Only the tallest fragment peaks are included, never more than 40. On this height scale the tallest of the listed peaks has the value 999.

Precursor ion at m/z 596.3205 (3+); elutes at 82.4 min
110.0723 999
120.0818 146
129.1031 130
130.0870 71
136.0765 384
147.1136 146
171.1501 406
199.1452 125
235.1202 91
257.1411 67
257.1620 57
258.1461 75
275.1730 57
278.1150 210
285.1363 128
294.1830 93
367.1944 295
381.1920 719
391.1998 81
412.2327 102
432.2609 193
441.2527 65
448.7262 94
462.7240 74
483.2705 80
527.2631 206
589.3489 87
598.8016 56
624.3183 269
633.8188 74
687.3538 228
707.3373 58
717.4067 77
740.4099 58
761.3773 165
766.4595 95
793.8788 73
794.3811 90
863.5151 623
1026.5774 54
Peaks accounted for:
- 147.11: y1 +K
- 275.17: y2 +Q
- 412.23: y3 +H
- 483.27: y4 +A
- 766.46: y7 +GLL
- 863.52: y8 +P
- 432.26: y8^2
- 1026.58: y9 +Y
- 285.14: b2 +HF
- 527.26: b4 +EL
- 624.32: b5 +P
- 761.38: b6 +H
- 381.19: b6^2
- 462.72: b7^2 +Y
- 129.10: y1-H2O
- 130.09: y1-NH3
- 257.16: y2-H2O
- 258.15: y2-NH3
- 257.14: a2
- 235.12: internal PH
- 589.35: internal PGLLAH
- 110.07: imm(H)
- 120.08: imm(F)
- 136.08: imm(Y)
Peptide matches:
  HFELPHYPGLLAHQK	firm
Mods: none
Elemental formula: C85H123N23O20
Monoisotopic mass: 1785.9315 Da
Error: +4.6 ppm
Cleavages seen: 10 of 14
Neutral mass: 1785.940 Da

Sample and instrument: Source organism: Homo sapiens. Conditions of this sample: material: saliva; clinical group: healthy; fraction: 8. Fragmentation used: HCD.